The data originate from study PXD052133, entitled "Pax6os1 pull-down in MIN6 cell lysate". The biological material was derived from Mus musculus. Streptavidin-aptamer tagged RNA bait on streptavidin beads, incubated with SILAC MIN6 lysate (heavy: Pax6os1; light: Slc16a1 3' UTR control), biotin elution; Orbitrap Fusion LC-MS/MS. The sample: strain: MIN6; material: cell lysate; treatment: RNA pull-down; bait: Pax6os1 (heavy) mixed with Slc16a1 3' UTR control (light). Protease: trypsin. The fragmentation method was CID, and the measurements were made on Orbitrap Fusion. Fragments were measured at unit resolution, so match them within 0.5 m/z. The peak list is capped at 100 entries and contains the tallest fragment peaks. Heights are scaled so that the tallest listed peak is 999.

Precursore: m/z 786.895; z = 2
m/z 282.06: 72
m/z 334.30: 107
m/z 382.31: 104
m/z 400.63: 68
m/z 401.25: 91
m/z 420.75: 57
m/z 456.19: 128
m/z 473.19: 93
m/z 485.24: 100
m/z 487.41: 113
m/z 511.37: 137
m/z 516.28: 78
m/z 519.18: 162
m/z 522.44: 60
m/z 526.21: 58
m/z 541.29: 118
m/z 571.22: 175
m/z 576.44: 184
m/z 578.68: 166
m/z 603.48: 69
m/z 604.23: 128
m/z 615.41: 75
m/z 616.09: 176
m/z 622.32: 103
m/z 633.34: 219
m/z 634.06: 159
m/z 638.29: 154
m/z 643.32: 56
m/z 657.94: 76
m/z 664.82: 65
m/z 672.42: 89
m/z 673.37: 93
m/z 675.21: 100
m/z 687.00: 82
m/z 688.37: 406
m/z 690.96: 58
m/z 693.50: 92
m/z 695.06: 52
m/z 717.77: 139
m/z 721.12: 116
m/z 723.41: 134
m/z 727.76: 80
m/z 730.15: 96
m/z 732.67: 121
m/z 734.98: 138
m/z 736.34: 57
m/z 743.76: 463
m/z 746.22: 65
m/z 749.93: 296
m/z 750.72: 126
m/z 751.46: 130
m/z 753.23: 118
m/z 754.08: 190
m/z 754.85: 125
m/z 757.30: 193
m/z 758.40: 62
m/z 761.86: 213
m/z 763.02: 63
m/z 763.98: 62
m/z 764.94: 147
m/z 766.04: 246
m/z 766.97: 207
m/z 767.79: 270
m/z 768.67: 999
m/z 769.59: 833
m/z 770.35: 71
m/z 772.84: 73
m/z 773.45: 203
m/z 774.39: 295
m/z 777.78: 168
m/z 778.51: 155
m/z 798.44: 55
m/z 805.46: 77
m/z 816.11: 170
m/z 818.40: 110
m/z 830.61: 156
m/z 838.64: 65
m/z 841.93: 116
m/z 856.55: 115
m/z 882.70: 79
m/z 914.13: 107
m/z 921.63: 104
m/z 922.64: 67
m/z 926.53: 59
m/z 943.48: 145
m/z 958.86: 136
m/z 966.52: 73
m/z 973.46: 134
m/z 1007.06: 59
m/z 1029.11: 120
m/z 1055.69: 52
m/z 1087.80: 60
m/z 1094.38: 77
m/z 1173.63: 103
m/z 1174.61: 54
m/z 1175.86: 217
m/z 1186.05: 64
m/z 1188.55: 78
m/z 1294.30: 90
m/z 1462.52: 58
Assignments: 830.61 y7; 687.00 y12++; 736.34 y13++; 615.41 b6; 856.55 b8; 571.22 y5-NH3; 382.31 b4-H2O; 487.41 y4 or b5; 1173.63 y10 or b11; 777.78 precursor-H2O++
Sequence: TVAQSQQLETSSQR[Label:13C(6)15N(4)] - 0.55; or none of these - 0.45
Observed mass: 1571.775 Da